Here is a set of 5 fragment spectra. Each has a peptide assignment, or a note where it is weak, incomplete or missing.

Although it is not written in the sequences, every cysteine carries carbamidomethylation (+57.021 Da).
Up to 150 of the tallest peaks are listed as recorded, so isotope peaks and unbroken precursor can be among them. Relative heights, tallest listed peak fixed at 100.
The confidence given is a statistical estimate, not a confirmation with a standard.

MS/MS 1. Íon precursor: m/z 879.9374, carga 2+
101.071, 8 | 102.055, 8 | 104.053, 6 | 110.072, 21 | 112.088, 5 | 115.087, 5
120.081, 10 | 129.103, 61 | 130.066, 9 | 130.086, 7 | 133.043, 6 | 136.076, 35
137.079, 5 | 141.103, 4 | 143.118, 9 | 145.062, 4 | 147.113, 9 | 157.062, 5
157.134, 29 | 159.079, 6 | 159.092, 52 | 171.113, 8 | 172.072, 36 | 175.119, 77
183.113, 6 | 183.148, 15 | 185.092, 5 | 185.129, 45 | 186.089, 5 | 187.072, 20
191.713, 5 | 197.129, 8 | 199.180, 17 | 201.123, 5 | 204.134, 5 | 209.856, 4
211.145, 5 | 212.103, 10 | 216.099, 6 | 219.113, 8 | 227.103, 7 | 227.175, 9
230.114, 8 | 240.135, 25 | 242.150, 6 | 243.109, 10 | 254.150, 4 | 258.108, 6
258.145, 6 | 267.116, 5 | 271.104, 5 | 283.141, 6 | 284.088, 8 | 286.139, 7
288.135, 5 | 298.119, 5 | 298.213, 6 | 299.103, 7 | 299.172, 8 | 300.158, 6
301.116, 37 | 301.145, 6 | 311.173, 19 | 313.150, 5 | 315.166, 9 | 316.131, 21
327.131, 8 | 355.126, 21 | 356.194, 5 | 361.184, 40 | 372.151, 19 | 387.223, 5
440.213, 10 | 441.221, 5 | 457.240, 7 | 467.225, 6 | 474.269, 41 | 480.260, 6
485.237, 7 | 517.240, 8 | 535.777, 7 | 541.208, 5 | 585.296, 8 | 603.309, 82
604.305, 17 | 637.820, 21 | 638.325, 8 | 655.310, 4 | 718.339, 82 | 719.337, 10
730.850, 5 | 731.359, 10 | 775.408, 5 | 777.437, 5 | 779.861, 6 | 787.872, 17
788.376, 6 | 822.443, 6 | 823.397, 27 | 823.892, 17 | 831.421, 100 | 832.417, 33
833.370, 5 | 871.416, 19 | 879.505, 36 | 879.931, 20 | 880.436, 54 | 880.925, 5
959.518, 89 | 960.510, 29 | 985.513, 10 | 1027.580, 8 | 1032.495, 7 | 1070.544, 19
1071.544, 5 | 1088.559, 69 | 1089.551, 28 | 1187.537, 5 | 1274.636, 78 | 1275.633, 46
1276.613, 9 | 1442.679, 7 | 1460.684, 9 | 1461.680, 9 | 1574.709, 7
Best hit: IANGEWEKLDEIGER
Reliability: very strong
Monoisotopic mass: 1757.8584 Da
Fragment assignments:
E immonium 102.055
R-NH3 immonium 112.088
int(IG-CO) 143.118
a2+ 157.134
W immonium 159.092
int(IG) 171.113
int(NG) 172.072
y1+ 175.119
b2+ 185.129
int(AN) 186.089
int(GE) 187.072
int(EK-H2O) 240.135
int(ANG) 243.109
int(EK) 258.145
int(EW-CO) 288.135
int(EW-H2O) 298.119
b3+ 299.172
int(EIG) 300.158
int(NGE) 301.116
int(EW) 316.131
b4+ 356.194
y3+ 361.184
int(ANGE) 372.151
y4-NH3+ 457.240
b5-H2O+ 467.225
y4+ 474.269
y8++ 480.260
b5+ 485.237
y9-H2O++ 535.777
y5-H2O+ 585.296
y5+ 603.309
y10++ 637.820
y10++ iso1 638.325
y6+ 718.339
y6+ iso1 719.337
y12++ 730.850
y13++ 787.872
y13++ iso1 788.376
y14++ 823.397
y14++ iso1 823.892
y7+ 831.421
y7+ iso1 832.417
prec-NH3++ 871.416
prec++ 879.931
y8+ 959.518
y9-H2O+ 1070.544
y9-H2O+ iso1 1071.544
y9+ 1088.559
y10+ 1274.636
y10+ iso1 1275.633
y12-H2O+ 1442.679
y12+ 1460.684
y12+ iso1 1461.680

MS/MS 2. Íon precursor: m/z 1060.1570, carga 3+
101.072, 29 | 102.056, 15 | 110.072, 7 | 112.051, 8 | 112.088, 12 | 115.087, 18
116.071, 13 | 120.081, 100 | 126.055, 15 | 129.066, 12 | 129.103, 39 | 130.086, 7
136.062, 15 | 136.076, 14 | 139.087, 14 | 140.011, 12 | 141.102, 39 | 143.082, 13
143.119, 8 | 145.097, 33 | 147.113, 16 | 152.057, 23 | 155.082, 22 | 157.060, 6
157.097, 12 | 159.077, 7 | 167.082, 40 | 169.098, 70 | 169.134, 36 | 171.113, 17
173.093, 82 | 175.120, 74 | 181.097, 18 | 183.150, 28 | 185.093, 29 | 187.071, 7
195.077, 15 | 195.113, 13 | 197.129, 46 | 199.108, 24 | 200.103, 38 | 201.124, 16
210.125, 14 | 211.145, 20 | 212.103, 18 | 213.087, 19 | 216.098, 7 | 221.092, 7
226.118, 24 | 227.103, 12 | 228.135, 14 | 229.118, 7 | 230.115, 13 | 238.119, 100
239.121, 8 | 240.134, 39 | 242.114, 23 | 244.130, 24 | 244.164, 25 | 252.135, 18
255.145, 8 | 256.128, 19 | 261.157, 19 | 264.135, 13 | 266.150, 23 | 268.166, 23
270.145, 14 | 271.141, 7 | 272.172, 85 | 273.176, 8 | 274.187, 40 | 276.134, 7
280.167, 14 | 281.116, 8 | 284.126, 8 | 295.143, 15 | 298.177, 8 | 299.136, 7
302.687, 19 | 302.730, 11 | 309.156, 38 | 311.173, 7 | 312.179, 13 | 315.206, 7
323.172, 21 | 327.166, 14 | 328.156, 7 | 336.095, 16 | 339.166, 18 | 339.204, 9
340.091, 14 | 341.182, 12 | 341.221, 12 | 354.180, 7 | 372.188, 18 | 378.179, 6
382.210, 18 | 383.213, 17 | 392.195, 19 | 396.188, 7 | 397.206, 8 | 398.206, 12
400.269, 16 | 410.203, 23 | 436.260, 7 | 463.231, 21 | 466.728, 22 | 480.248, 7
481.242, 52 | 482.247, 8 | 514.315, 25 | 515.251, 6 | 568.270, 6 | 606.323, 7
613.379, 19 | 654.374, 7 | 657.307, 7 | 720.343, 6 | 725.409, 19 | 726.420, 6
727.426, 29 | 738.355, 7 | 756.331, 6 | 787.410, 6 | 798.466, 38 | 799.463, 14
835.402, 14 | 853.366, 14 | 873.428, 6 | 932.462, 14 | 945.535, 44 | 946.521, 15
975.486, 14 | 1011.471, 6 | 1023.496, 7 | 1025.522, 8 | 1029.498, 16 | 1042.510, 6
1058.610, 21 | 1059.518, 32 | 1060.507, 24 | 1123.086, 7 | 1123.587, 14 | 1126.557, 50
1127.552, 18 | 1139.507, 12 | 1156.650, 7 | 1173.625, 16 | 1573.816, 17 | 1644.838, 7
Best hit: TAS(ph)PAASTS(ph)PVVASFAGTNQDLFANVNKPR
Reliability: weak
Next best: TAS(ph)PAASTSPVVAS(ph)FAGTNQDLFANVNKPR (very weak); TAS(ph)PAAST(ph)SPVVASFAGTNQDLFANVNKPR (very weak); TAS(ph)PAAS(ph)TSPVVASFAGTNQDLFANVNKPR (very weak)
Fragment assignments, taking the likeliest candidate:
Q immonium 101.072
R-NH3 immonium 112.088
F immonium 120.081
a2+ 145.097
b2-H2O+ 155.082
b2+ 173.093
y1+ 175.120
int(AAS-H2O) 212.103
int(AAS) 230.115
int(PAA) 240.134
b3-H3PO4+ 242.114
y2-NH3+ 255.145
y2+ 272.172
y2+ iso1 273.176
int(FAG) 276.134
int(PAAS) 327.166
int(AS(ph)P) 336.095
b4-H3PO4+ 339.166
b3+ 340.091
y3+ 400.269
b5-H3PO4+ 410.203
b6-H3PO4+ 481.242
b6-H3PO4+ iso1 482.247
y4+ 514.315
b7-H3PO4+ 568.270
y5+ 613.379
y6+ 727.426
y14++ 787.410
y7+ 798.466
y7+ iso1 799.463
y8+ 945.535
y18++ 975.486
y21++ 1123.086
y21++ iso1 1123.587
y10+ 1173.625
y14+ 1573.816
y15+ 1644.838

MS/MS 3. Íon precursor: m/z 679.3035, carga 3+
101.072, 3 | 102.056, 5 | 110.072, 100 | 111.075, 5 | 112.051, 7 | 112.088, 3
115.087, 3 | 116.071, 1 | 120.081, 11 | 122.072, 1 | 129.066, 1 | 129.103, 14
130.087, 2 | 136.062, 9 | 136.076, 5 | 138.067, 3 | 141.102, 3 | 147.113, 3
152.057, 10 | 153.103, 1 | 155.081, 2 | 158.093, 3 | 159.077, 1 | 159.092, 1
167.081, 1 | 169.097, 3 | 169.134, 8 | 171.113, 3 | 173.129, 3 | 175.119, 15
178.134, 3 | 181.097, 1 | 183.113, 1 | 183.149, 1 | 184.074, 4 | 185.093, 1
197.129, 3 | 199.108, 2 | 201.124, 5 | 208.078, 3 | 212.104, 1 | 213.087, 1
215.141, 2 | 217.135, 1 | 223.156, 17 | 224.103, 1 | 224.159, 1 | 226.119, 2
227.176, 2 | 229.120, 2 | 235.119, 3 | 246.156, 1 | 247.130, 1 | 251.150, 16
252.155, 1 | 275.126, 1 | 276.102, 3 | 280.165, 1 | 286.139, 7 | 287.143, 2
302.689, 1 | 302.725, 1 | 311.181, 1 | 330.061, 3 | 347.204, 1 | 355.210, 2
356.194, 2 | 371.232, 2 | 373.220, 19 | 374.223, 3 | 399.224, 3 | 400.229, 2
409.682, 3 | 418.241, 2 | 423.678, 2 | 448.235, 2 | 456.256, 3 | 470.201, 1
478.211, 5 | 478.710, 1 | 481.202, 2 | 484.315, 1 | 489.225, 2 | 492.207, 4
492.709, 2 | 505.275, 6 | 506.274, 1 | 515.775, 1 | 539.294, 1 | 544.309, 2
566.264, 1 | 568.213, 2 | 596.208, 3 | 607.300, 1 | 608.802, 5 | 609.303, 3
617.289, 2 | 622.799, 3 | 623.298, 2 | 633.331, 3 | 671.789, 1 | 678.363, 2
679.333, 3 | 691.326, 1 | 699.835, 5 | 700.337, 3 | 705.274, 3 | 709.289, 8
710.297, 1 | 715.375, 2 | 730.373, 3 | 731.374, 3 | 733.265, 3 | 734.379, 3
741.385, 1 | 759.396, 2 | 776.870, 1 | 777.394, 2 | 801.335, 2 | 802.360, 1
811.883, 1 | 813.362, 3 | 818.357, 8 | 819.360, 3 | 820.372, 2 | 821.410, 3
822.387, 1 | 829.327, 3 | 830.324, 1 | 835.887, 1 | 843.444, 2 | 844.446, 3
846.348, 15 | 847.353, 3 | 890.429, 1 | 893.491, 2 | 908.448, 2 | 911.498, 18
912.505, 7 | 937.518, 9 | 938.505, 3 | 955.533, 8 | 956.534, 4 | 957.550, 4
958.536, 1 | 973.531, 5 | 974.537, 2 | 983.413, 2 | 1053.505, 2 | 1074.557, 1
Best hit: HLDDNNHHPVTTTT(ph)PTR
Reliability: moderate
Next best: HLDDNNHHPVT(ph)TTTPTR (very weak); HLDDNNHHPVTT(ph)TTPTR (very weak)
Fragment assignments, taking the likeliest candidate:
H immonium 110.072
H immonium iso1 111.075
R-NH3 immonium 112.088
y1-NH3+ 158.093
int(PV-CO) 169.134
int(PT-CO) 171.113
int(VT-CO) 173.129
y1+ 175.119
int(PT-H2O) 181.097
int(VT-H2O) 183.113
int(PV) 197.129
int(PT) 199.108
int(VT) 201.124
a2+ 223.156
a2+ iso1 224.159
int(LD) 229.120
int(HP) 235.119
int(HH-CO) 247.130
b2+ 251.150
b2+ iso1 252.155
int(HH) 275.126
y3-H2O+ 355.210
y3-NH3+ 356.194
y3+ 373.220
y3+ iso1 374.223
int(PVTT) 399.224
b7++ 423.678
y4-H3PO4+ 456.256
b4+ 481.202
b8++ 492.207
b8++ iso1 492.709
b6+ 709.289
b6+ iso1 710.297
y7-H3PO4+ 759.396
a7+ 818.357
a7+ iso1 819.360
b7-NH3+ 829.327
b7-NH3+ iso1 830.324
b7+ 846.348
b7+ iso1 847.353
b8+ 983.413
y9+ 1053.505

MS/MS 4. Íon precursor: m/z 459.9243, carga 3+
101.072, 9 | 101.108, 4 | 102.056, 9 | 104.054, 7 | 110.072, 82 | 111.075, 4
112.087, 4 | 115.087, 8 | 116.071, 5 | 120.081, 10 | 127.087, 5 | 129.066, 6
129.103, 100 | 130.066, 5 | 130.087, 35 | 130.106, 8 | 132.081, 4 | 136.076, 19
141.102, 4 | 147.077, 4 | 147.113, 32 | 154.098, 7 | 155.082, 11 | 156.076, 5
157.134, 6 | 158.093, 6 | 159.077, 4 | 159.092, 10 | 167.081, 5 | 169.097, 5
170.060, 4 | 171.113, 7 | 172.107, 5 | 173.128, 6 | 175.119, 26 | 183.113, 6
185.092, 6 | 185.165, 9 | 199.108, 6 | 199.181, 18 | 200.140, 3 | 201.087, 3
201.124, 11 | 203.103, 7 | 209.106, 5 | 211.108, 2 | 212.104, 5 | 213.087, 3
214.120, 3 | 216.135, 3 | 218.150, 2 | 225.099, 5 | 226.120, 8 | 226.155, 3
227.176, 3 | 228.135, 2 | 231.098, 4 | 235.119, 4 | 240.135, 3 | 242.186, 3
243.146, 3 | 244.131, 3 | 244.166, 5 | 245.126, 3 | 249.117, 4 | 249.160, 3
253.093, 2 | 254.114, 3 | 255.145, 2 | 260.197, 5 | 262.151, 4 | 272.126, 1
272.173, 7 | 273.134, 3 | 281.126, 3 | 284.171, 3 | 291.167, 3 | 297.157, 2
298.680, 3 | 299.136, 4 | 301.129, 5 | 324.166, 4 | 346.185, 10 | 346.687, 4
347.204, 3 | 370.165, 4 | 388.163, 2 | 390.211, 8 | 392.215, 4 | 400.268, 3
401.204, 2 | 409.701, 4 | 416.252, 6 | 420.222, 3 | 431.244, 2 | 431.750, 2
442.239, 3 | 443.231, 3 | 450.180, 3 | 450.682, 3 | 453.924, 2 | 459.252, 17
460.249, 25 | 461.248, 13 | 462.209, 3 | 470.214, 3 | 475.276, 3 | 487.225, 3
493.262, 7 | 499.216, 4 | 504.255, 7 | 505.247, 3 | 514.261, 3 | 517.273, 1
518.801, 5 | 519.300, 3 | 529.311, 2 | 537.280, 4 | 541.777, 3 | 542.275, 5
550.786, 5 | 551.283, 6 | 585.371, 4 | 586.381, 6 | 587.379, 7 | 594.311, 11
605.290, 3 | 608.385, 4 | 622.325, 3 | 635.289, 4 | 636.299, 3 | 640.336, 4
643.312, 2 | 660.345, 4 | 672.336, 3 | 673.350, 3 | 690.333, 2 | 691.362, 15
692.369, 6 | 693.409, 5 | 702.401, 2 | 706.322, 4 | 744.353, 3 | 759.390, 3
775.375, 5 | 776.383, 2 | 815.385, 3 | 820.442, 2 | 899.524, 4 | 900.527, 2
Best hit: QAAAHAERVPSIK
Reliability: strong
Monoisotopic mass: 1376.7524 Da
Fragment assignments:
a1+ 101.072
K immonium 101.108
E immonium 102.056
H immonium 110.072
H immonium iso1 111.075
R-NH3 immonium 112.087
y1-H2O+ 129.103
y1-NH3+ 130.087
y1-H2O+ iso1 130.106
y1+ 147.113
a2+ 172.107
int(AAA) 214.120
y2-H2O+ 242.186
a3+ 243.146
b3-NH3+ 254.114
y2+ 260.197
b4-H2O+ 324.166
b8-NH3++ 409.701
prec-H2O+++ 453.924
b5-NH3+ 462.209
y9++ 518.801
y9++ iso1 519.300
b11-H2O++ 550.786
b11-NH3++ 551.283
y8+ 899.524
y8+ iso1 900.527

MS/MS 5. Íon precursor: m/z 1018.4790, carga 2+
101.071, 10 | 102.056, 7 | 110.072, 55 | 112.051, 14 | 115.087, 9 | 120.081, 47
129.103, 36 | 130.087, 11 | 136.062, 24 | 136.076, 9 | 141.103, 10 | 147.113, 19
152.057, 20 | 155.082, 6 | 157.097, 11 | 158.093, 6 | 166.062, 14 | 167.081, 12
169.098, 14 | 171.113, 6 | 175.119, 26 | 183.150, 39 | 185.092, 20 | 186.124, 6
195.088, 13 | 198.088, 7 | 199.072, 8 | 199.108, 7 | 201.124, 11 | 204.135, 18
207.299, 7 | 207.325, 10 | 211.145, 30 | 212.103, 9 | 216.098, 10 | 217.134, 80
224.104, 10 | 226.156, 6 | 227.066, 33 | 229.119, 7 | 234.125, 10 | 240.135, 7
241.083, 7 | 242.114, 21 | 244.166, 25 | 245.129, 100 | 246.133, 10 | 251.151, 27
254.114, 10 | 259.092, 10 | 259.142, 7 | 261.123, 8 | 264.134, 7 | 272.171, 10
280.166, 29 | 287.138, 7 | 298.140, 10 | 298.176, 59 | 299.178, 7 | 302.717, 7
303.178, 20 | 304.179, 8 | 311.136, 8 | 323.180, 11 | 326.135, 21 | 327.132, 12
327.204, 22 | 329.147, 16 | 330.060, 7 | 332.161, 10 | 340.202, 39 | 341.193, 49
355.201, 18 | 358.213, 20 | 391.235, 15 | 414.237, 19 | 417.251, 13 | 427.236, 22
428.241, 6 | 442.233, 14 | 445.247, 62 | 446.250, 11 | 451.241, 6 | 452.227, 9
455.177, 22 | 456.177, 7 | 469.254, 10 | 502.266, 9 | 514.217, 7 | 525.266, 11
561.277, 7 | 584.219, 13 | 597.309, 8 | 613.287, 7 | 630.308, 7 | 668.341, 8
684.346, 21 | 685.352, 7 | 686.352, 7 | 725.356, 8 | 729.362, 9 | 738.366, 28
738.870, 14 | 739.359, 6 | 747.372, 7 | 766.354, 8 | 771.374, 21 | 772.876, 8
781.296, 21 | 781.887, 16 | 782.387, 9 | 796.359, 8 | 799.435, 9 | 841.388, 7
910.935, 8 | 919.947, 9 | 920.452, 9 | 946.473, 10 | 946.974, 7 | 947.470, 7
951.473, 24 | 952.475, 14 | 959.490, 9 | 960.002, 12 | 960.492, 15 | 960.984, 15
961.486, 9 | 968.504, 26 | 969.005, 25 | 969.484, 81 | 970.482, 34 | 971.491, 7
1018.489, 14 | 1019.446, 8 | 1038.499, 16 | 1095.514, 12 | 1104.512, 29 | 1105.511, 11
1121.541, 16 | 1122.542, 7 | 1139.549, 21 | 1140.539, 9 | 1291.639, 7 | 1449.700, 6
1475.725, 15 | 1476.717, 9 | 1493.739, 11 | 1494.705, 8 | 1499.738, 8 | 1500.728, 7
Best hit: FPISPSGITS(ph)PTSSQQHGK
Reliability: very strong
Monoisotopic mass: 2034.9412 Da
Fragment assignments:
Q immonium 101.071
H immonium 110.072
F immonium 120.081
y1-H2O+ 129.103
y1-NH3+ 130.087
y1+ 147.113
int(SP-CO) 157.097
int(SP-H2O) 167.081
int(GI) 171.113
int(PI-CO) 183.150
int(SP) 185.092
y2-H2O+ 186.124
int(HG) 195.088
int(SQ-H2O) 198.088
int(PT) 199.108
int(IS) 201.124
y2+ 204.135
int(PI) 211.145
int(SQ) 216.098
a2+ 217.134
int(PSG-H2O) 224.104
int(PSG) 242.114
b2+ 245.129
b2+ iso1 246.133
int(PIS-H2O) 280.166
int(PIS) 298.176
int(PIS) iso1 299.178
int(SPSG) 329.147
b3-H2O+ 340.202
y3+ 341.193
int(PSGI) 355.201
b3+ 358.213
a4+ 417.251
b4-H2O+ 427.236
b4-H2O+ iso1 428.241
b4+ 445.247
b4+ iso1 446.250
y4-H2O+ 451.241
y4-NH3+ 452.227
y4+ 469.254
y5+ 597.309
b7-H2O+ 668.341
y6+ 684.346
y6+ iso1 685.352
b7+ 686.352
y15-H3PO4++ 747.372
y7+ 771.374
y15++ 796.359
b8+ 799.435
y9-H2O+ 951.473
y9-H2O+ iso1 952.475
y9+ 969.484
y9+ iso1 970.482
y9+ iso2 971.491
y10-H3PO4+ 1038.499
y11-H3PO4+ 1139.549
y15-H3PO4+ 1493.739

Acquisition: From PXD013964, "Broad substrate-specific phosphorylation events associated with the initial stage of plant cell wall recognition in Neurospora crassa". In terms of species, the sample is from Neurospora crassa. Peptides were generated by digestion with trypsin. The measurements were made on Q Exactive.